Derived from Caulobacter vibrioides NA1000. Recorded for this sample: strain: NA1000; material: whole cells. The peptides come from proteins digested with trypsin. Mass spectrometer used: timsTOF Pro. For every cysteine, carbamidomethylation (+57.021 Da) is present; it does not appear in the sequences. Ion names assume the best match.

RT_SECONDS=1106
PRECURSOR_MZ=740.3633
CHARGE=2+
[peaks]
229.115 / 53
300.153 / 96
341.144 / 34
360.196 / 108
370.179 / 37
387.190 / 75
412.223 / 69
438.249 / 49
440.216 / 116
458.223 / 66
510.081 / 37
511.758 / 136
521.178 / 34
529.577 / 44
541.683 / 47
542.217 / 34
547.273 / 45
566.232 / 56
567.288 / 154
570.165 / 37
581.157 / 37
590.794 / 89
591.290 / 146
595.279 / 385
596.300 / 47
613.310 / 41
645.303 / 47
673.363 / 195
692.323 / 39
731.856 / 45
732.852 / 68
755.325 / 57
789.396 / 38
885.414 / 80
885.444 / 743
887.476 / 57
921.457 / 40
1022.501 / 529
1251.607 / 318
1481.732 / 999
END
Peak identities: 360.196 y3 +GQR, 673.363 y6 +IAE, 885.444 y8 +PD, 1022.501 y9 +H, 511.758 y9(2+), 547.273 y10(2+) +A, 590.794 y11(2+) +S, 1251.607 y12 +A, 229.115 b2 +VE, 300.153 b3 +A, 387.190 b4 +S, 458.223 b5 +A, 595.279 b6 +H, 692.323 b7 +P, 440.216 b5-H2O, 567.288 a6, 731.856 p-NH3(2+)
Assignment: VEASAHPDIAEGQR
P(correct): 0.99
PTMs: none | Chemical formula: C61H98N20O23 | Theoretical neutral mass: 1478.7114 Da | Mass error: +0.5 ppm | Bonds covered: 8 of 13 | Protein's organism: Caulobacter vibrioides | Stretches of unproven order: V1-E2, I9-E11, G12-R14